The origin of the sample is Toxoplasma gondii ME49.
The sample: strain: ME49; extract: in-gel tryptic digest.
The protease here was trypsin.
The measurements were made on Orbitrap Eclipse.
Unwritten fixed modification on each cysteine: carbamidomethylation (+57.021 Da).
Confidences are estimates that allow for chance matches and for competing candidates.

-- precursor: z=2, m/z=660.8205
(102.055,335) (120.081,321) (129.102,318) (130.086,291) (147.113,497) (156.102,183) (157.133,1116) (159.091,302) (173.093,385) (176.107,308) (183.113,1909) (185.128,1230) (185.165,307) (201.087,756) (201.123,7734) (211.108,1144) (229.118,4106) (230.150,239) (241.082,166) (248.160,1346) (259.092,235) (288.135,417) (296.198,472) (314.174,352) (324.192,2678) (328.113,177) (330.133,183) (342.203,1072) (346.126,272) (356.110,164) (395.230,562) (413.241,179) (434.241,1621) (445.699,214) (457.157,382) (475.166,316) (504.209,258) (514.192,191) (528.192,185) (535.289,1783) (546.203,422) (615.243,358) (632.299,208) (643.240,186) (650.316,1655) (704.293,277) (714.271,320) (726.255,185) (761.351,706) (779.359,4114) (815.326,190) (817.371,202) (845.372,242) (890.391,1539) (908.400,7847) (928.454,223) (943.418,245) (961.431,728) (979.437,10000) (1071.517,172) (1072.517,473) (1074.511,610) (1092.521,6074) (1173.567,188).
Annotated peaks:
y(1) 147.113
y(2) 248.160
y(3) 434.241
y(4) 535.289
y(5) 650.316
y(6) 779.359
y(7) 908.400
y(8) 979.437
y(9) 1092.521
b(2) 229.118
b(3) 342.203
b(4) 413.241
y(1)-H2O 129.102
y(1)-NH3 130.086
y(2)-H2O 230.150
y(5)-H2O 632.299
y(6)-H2O 761.351
y(7)-H2O 890.391
y(7)-H2O(2+) 445.699
y(8)-H2O 961.431
y(9)-H2O 1074.511
b(2)-H2O 211.108
b(3)-H2O 324.192
b(4)-H2O 395.230
a(1) 102.055
a(2) 201.123
LA-CO internal 157.133
AE-CO internal 173.093
LA internal 185.128
AE internal 201.087
EE-H2O internal 241.082
EE internal 259.092
TW internal 288.135
LAE internal 314.174
EDT-H2O internal 328.113
AEE internal 330.133
EDT internal 346.126
EEDT internal 475.166
DTWT internal 504.209
imm W 159.091
Possible peptides:
#1 EVLAEEDTWTK (99%)
Molecular formula: C58H89N13O22
Calculated monoisotopic mass: 1319.6245 Da
Mass error: +1.5 ppm
Intensity explained: 89%
Cleavages seen: 9 of 10
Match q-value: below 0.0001
From protein: Rhoptry protein, putative (TGME49_315210, S8G2G8)
Order not shown by the fragments: E1-V2